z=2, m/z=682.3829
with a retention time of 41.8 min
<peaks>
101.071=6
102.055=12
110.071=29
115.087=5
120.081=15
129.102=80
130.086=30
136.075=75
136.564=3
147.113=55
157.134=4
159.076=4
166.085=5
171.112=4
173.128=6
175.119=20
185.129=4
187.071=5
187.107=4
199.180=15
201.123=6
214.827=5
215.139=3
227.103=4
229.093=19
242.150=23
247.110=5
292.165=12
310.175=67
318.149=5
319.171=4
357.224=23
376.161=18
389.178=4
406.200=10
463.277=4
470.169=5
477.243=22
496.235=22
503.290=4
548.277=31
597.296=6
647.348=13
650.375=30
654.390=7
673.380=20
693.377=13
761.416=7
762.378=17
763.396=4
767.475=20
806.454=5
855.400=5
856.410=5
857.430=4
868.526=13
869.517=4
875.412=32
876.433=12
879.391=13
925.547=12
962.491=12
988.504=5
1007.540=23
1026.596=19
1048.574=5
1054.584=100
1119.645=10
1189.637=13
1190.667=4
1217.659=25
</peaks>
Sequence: LSRPSLLTGEYK - 99%
Modified residues: none | Formula: C61H102N16O19 | Calculated monoisotopic mass: 1362.7507 Da | Bonds covered: 8 of 11 | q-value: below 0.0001 | Taxon: Nasonia vitripennis | Measured neutral mass: 1362.751 Da | Order not fixed by the main ion series: L1-S2, P4-L6
Fragment matches: 147.113 = y1 +K | 310.175 = y2 +Y | 496.235 = y4 +GE | 1007.540 = y9 | 201.123 = b2 +LS | 357.224 = b3 +R | 654.390 = b6 +PSL | 767.475 = b7 +L | 868.526 = b8 +T | 925.547 = b9 +G | 463.277 = b9^2+ | 1054.584 = b10 +E | 1217.659 = b11 +Y | 129.102 = y1-H2O | 130.086 = y1-NH3 | 292.165 = y2-H2O | 173.128 = a2 | 1026.596 = a10 | 673.380 = precursor-H2O^2+ | 159.076 = int(TG) | 187.071 = int(GE) | 215.139 = int(LT) | 102.055 = immonium E | 136.075 = immonium Y

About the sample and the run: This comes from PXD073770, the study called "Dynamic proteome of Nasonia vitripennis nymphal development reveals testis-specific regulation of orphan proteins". The sample comes from Nasonia vitripennis. Protease used: trypsin. The spectra were recorded on Q Exactive HF.